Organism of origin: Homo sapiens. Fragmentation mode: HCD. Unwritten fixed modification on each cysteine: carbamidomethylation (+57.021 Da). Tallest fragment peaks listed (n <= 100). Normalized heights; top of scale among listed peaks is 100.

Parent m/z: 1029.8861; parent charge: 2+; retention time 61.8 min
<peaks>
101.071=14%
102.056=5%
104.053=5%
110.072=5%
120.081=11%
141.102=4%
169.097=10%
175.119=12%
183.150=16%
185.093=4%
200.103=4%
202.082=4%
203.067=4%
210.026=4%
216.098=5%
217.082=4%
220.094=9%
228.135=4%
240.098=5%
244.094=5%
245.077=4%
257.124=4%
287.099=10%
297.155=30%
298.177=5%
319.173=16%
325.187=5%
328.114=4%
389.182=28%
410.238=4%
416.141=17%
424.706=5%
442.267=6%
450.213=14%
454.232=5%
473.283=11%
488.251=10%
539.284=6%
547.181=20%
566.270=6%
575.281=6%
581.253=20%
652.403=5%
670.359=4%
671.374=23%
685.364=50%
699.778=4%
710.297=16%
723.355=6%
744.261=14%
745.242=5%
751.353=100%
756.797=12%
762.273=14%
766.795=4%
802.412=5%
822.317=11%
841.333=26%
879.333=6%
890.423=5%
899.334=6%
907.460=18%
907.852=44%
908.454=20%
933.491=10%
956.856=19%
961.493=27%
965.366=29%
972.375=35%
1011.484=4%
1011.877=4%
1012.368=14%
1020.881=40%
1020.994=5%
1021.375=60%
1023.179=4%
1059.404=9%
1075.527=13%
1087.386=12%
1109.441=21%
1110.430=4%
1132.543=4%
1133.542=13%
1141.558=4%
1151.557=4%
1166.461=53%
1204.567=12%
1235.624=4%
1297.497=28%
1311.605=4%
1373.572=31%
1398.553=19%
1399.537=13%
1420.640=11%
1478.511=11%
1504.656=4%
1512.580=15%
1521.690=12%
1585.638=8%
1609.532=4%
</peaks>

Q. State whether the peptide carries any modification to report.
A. Yes, namely carbamylation on the N-terminus.

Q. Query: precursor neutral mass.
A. It is 2057.758 Da, since (m/z − 1.00728) × 2 gives that value.

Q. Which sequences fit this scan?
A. [Carbamyl]-SNGNMNTMGHMMEMMGSR
Posterior probability: 90%

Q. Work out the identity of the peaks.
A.
  175.12 y1
  319.17 y3
  450.21 y4
  581.25 y5
  710.30 y6
  841.33 y7
  972.38 y8
  1109.44 y9
  1166.46 y10
  1297.50 y11
  1398.55 y12
  699.78 y12^2+
  1512.58 y13
  756.80 y13^2+
  822.32 y14^2+
  879.33 y15^2+
  907.85 y16^2+
  762.27 b7
  1478.51 b13
  1020.88 prec-H2O^2+
  1021.38 prec-NH3^2+
  102.06 imm. E
  104.05 imm. M
  110.07 imm. H